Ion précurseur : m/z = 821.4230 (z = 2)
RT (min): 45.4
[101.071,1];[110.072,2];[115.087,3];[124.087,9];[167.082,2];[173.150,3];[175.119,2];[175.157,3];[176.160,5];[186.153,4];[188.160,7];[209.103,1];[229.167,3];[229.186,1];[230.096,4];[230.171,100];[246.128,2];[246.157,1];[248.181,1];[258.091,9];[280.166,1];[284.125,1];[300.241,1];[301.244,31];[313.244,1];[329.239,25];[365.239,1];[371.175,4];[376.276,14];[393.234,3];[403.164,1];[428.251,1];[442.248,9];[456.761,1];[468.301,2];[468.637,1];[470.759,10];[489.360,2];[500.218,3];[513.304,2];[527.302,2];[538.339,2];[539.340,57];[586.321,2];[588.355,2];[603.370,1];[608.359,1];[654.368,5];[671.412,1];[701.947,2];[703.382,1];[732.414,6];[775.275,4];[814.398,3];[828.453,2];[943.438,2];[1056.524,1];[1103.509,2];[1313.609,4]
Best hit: [+229.1629]-VPC[+57.0215]LEC[+57.0215]N[+0.9840]YK[+229.1629], probability 99%
Molecular formula: C66[13C]8H118N14[15N]2O21S2
Calculated monoisotopic mass: 1640.8308 Da
Precursor mass error: +0.4 ppm
Share of listed intensity explained: 69%
Bond coverage: 7 of 8
Species: Mus musculus
Residues the ladder does not order: P2-C3
Marked peaks: 376.28 is y1 +K[+229.1629], 539.34 is y2 +Y, 654.37 is y3 +N[+0.9840], 814.40 is y4 +C[+57.0215], 943.44 is y5 +E, 1056.52 is y6 +L, 1313.61 is y8 +PC[+57.0215], 329.24 is b1 +[+229.1629]-V, 586.32 is b3 +PC[+57.0215], 828.45 is b5 +LE, 1103.51 is b7 +C[+57.0215]N[+0.9840], 301.24 is a1, 371.18 is int. PC[+57.0215]L, 403.16 is int. C[+57.0215]LE, 500.22 is int. PC[+57.0215]LE, 775.28 is int. PC[+57.0215]LEC[+57.0215]N[+0.9840], 230.17 is cleaved tag

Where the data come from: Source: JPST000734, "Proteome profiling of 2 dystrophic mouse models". Sample source (organism): Mus musculus. Sample details: strain: C57BL/6 background; material: tibialis anterior muscle; health: mixed: healthy and Duchenne muscular dystrophy models; time: 16 weeks of age; multiplexed genotypes: wild type, mdx, mdx52 (3 mice each); fraction: IEF fraction 34. The proteins underwent trypsin digestion. Tandem mass spectra were obtained on Q Exactive by means of HCD fragmentation.